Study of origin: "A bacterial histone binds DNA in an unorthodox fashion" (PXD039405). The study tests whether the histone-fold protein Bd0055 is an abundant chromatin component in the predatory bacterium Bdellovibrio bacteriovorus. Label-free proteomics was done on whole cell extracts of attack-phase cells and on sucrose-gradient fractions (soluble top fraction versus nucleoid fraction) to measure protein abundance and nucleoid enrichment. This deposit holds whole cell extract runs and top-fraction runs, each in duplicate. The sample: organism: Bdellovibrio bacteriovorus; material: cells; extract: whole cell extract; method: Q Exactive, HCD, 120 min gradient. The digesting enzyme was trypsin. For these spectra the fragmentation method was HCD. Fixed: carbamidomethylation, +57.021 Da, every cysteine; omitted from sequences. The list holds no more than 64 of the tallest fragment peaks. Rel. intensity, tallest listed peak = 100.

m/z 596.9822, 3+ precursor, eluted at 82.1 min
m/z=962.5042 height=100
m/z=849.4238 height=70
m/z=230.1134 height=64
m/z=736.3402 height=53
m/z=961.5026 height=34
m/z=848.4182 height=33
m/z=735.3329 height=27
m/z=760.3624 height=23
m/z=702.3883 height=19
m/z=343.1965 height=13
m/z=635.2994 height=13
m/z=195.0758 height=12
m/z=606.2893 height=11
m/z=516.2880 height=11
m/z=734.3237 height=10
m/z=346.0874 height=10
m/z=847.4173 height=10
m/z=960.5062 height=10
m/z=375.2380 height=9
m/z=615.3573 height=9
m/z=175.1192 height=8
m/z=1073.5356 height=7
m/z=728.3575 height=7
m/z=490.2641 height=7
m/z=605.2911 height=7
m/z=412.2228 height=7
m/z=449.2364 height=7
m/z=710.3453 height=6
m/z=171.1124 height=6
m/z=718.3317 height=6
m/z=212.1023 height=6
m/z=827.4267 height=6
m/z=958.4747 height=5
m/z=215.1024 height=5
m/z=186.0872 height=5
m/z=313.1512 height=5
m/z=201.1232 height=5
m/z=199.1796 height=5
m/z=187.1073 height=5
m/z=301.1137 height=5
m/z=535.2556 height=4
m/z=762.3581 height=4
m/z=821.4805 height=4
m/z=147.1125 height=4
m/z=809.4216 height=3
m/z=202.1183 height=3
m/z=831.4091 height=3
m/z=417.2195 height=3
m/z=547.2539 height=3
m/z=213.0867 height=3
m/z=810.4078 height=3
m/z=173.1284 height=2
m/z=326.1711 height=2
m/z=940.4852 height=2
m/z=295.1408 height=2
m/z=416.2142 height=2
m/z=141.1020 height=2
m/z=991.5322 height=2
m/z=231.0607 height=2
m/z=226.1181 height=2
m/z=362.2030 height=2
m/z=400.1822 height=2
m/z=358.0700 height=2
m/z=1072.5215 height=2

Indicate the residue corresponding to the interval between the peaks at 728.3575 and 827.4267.
Delta = 99.0692; match: valine (V) (residue mass 99.0684).

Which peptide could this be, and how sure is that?
- VSQTPTNVLITGESGTGK 99%

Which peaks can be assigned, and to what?
- y1+, 147.11
- b2+, 187.11
- int PTN-H2O, 295.14
- int PTN, 313.15
- y4+, 362.20
- b4+, 416.21
- y5+, 449.24
- y7+, 635.30
- b7-H2O+, 710.35
- y8-H2O+, 718.33
- b7+, 728.36
- y8+, 736.34
- b8-H2O+, 809.42
- b8-NH3+, 810.41
- b8+, 827.43
- y9+, 849.42
- y10+, 962.50
Probably co-isolated: VDGQFVANPTPQQMEK (3+), giving b2+ 215.10, b4+ 400.18, y4+ 535.26, b5+ 547.25, y6+ 760.36